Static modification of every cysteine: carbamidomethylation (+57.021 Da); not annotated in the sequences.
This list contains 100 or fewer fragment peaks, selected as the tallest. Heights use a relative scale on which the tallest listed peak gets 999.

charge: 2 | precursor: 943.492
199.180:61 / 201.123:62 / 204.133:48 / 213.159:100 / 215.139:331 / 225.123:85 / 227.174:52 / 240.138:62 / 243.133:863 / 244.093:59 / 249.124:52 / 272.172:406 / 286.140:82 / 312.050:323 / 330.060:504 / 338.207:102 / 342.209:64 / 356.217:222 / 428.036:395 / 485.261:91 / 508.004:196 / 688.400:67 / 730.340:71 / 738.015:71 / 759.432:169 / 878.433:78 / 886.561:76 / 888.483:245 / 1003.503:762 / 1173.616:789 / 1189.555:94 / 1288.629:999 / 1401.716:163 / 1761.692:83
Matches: {"ELLEIDGLDEATVEALR": 0.99}
Intensity explained: 67%; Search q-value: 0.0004; Residues the ladder does not order: E1-L2, G7-L8, T12-R17
Peak labels: y12 1288.629 | b2 243.133 | y11 1173.616 | y9 1003.503 | a2 215.139 | y8 888.483 | b3 356.217 | y7 759.432 | y13 1401.716 | b3-18 338.207 | b4 485.261 | b2-18 225.123 | internal IDG 286.140 | y6 688.400 | y3-17 342.209 | internal TV 201.123 | internal LL-28 199.180 | internal LL 227.174

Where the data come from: Digestion: trypsin.